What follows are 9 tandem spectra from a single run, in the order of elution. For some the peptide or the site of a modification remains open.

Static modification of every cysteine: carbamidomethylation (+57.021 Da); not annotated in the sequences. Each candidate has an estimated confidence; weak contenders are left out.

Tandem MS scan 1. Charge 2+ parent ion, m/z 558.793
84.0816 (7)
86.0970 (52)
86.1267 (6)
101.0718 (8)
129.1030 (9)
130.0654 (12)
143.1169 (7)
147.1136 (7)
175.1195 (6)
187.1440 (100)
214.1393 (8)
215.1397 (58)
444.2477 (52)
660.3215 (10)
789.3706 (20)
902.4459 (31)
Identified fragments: y1 +K at 147.1136; y4 +PEA at 444.2477; y6 +TD at 660.3215; y7 +E at 789.3706; y8 +I at 902.4459; b2 +TL at 215.1397; y1-H2O at 129.1030; a2 at 187.1440; imm K-NH3 at 84.0816; imm L/I at 86.0970
Leading candidate: TLIETDPEAK
Estimated confidence: 0.99
PTMs: none
Calculated mass: 1115.5710 Da
Bonds covered: 5 of 9
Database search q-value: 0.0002

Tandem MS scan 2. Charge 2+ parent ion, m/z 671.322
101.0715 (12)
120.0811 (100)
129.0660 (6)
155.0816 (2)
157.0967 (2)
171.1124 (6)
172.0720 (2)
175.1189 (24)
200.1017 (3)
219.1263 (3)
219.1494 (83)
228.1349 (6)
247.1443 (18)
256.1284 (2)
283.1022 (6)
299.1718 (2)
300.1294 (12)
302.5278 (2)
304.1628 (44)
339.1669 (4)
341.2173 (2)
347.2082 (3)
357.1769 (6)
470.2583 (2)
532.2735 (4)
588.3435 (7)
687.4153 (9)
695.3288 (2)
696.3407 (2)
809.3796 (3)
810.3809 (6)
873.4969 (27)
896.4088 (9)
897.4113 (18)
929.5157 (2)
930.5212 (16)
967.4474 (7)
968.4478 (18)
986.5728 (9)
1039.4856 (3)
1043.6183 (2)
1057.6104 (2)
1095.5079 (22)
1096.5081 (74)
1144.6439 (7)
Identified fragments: y1 +R at 175.1189; y4 +IDE at 532.2735; y6 +NY at 809.3796; y7 +S at 896.4088; y8 +A at 967.4474; y10 +GA at 1095.5079; b2 +FV at 247.1443; b3 +G at 304.1628; b8 at 810.3809; a2 at 219.1494; GA-CO internal at 101.0715; GA internal at 129.0660; VG internal at 157.0967; GAA internal at 200.1017; VGA internal at 228.1349; VGAA internal at 299.1718; imm F at 120.0811
Leading candidate: FVGAASNYIDER
Estimated confidence: 0.80
Alternative assignments: FVGAASNYLDER - 0.10
I/L variants: identical fragment masses.

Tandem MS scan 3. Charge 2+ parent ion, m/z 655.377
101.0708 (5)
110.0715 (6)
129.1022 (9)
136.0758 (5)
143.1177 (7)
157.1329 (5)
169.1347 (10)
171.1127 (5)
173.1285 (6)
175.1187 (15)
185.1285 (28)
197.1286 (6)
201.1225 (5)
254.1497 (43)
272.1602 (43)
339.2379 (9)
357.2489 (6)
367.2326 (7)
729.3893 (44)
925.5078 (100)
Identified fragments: y1 +R at 175.1187; y7 at 729.3893; y9 +PV at 925.5078; b2 +LA at 185.1285; b3 +S at 272.1602; b3-H2O at 254.1497; b4-H2O at 367.2326; a2 at 157.1329; PV-CO internal at 169.1347; SL-CO internal at 173.1285; PV internal at 197.1286; SL internal at 201.1225
Leading candidate: LASLPVPPSTTAR
Estimated confidence: 0.90
PTMs: none
Calculated mass: 1308.7402 Da
Bonds covered: 5 of 12
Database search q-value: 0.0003

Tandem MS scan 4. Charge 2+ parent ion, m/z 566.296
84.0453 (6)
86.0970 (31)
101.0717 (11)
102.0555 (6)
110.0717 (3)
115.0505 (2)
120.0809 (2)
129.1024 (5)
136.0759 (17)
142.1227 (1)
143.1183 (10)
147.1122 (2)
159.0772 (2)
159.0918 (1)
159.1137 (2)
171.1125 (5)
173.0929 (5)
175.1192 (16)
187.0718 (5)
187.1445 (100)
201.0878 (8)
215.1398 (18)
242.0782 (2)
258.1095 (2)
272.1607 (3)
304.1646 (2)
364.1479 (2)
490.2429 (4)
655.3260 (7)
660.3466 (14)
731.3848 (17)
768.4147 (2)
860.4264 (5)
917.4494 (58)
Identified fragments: y1 +R at 175.1192; y2 +E at 304.1646; y3 +W at 490.2429; y5 +GL at 660.3466; y6 +A at 731.3848; y7 +E at 860.4264; y8 +G at 917.4494; b2 +TL at 215.1398; b3 +G at 272.1607; a2 at 187.1445; LG-CO internal at 143.1183; GE-CO internal at 159.0772; LG internal at 171.1125; EA-CO internal at 173.0929; GE internal at 187.0718; EA internal at 201.0878; GEA internal at 258.1095; imm E-H2O at 84.0453; imm L/I at 86.0970; imm E at 102.0555; imm W at 159.0918
Leading candidate: TLGEAGLWER
Estimated confidence: 0.99
PTMs: none
Calculated mass: 1130.5720 Da
Bonds covered: 7 of 9
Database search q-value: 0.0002
From protein: RimK family alpha-L-glutamate ligase (NMQ05_08345, A0ACD4BB04)
Residues: 324-333

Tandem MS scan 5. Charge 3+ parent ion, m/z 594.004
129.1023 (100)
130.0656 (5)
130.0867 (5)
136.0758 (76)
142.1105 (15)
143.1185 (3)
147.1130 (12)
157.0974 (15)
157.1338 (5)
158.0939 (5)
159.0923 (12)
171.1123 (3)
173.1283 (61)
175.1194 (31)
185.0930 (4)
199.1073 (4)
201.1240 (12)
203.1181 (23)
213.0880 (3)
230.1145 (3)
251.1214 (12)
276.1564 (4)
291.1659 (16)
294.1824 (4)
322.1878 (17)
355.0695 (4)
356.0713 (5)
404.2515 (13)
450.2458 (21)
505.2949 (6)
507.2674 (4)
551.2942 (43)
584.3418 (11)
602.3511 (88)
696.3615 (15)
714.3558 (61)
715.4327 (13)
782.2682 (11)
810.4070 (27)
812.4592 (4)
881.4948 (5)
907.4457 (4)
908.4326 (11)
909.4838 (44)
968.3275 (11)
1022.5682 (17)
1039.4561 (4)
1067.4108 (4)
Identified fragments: y1 +K at 147.1130; y3 +GS at 291.1659; y4 +I at 404.2515; y5 +T at 505.2949; y6 +P at 602.3511; y7 +L at 715.4327; y15++ at 812.4592; b2 +GV at 157.0974; y1-NH3 at 130.0867; y6-H2O at 584.3418; a2 at 129.1023
Leading candidate: GVPDLRVDNVLPTIGSK
Estimated confidence: 0.90
PTMs: none
Calculated mass: 1778.9890 Da
Bonds covered: 7 of 16
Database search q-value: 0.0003

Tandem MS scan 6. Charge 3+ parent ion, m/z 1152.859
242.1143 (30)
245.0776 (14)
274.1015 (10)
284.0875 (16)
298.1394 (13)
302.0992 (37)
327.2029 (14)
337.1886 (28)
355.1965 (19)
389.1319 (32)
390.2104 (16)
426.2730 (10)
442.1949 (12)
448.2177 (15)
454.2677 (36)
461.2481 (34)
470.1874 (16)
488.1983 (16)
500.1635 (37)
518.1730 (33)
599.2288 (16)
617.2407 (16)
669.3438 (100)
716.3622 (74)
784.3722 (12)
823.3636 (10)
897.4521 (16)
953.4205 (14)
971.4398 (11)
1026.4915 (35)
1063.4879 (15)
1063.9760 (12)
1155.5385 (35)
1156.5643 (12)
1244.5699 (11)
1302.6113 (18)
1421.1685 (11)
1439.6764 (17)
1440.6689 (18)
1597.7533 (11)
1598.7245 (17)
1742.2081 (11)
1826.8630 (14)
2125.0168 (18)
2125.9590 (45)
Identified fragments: y4 at 390.2104; y5 +A at 461.2481; y7 +AH at 669.3438; y8 +D at 784.3722; y9 +I at 897.4521; y10 +E at 1026.4915; y11 +E at 1155.5385; y12 +F at 1302.6113; y13 +H at 1439.6764; y15 +SA at 1597.7533; b5 at 488.1983; b6 +E at 617.2407; b10 at 971.4398; b3-H2O at 298.1394; b5-H2O at 470.1874; b6-H2O at 599.2288; b10-H2O at 953.4205; PGS internal at 242.1143; SEG internal at 274.1015; EGD-H2O internal at 284.0875; EGD internal at 302.0992; PGSL internal at 355.1965; SEGD internal at 389.1319; PGSLV internal at 454.2677; y13 isotope at 1440.6689
Leading candidate: VSEGDEPGSLVFDPSDVESAHFEEIDAHAGASR
Estimated confidence: 0.90
PTMs: none
Calculated mass: 3455.5390 Da
Bonds covered: 13 of 32
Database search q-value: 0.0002

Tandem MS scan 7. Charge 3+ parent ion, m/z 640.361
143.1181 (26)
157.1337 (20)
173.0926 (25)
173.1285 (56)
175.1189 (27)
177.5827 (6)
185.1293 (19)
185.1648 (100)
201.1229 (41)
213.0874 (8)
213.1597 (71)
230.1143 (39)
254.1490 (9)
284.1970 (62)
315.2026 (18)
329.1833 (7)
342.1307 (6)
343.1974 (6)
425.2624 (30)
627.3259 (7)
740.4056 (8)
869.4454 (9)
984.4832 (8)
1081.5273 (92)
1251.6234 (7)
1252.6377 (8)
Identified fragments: y1 +R at 175.1189; y3 +HL at 425.2624; y5 +SD at 627.3259; y6 +I at 740.4056; y7 +E at 869.4454; y8 +D at 984.4832; y9 +P at 1081.5273; y11 +GI at 1251.6234; b2 +LV at 213.1597; b3 +A at 284.1970; a2 at 185.1648; AL-CO internal at 157.1337; TA internal at 173.0926; VT-CO internal at 173.1285; AL internal at 185.1293; VT internal at 201.1229; PD internal at 213.0874; TAG internal at 230.1143; VTAG internal at 329.1833; PDE internal at 342.1307; TAGI internal at 343.1974; y11 isotope at 1252.6377
Leading candidate: LVALVTAGIPDEISDHLR
Estimated confidence: 0.99
PTMs: none
Calculated mass: 1918.0524 Da
Bonds covered: 10 of 17
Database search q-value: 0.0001

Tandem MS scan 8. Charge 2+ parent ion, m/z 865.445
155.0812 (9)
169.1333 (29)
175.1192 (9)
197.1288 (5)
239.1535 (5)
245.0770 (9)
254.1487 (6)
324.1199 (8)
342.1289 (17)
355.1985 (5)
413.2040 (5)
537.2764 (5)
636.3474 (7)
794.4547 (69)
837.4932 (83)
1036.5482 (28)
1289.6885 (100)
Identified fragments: y1 +R at 175.1192; y5 at 537.2764; y6 +V at 636.3474; y10 at 1036.5482; y13 +PGV at 1289.6885; b2 +ED at 245.0770; b3 +P at 342.1289; b3-H2O at 324.1199; PG internal at 155.0812; PV-CO internal at 169.1333; PV internal at 197.1288; VPG internal at 254.1487; PGVT internal at 355.1985
Leading candidate: EDPVPGVTGELVSGAFR
Estimated confidence: 0.90
PTMs: none
Calculated mass: 1728.8683 Da
Bonds covered: 7 of 16
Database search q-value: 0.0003
From protein: UDP-N-acetylmuramate--L-alanine ligase (murC, A0AAD3X627)
Residues: 397-413

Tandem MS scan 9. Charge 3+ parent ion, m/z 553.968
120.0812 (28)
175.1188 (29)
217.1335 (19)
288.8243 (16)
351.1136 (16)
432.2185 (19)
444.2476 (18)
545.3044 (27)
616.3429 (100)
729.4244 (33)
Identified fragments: y1 +R at 175.1188; y3 +QE at 432.2185; y4 +L at 545.3044; y5 +A at 616.3429; y6 +I at 729.4244; imm F at 120.0812
Leading candidate: QGVVTPFAMIALQER
Estimated confidence: 0.90
PTMs: none
Calculated mass: 1658.8814 Da
Bonds covered: 5 of 14
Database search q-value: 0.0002
From protein: Translational GTPase TypA (typA, A0ACD4B2Q7)
Residues: 519-533

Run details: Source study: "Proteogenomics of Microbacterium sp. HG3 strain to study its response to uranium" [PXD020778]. The biological source of the sample is Microbacterium sp. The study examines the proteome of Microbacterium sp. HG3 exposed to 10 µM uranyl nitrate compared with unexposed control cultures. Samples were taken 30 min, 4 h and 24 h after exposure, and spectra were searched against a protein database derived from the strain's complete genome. Recorded for this sample: strain: HG3. enzyme=trypsin. For these measurements the instrument was Q Exactive HF.